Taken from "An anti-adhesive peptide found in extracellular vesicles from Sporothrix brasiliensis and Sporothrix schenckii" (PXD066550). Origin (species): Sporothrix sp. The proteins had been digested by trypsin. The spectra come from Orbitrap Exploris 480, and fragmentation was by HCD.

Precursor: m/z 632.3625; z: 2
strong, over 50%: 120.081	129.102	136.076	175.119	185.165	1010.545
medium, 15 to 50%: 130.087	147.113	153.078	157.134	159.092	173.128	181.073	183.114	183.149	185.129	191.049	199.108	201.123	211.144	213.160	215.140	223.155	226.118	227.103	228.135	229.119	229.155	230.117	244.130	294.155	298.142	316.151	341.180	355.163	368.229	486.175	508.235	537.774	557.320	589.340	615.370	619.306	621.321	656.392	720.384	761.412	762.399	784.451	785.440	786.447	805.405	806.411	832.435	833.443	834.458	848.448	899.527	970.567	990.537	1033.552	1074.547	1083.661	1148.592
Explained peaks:
y1	175.12
y7	786.45
y8	899.53
y9	970.57
y10	1083.66
b1	181.07
b2	294.16
a1	153.08
Call: [Carbamyl]-HIAISLINSPR, probability 0.30; other, probability 0.70
Observed mass: 1262.710 Da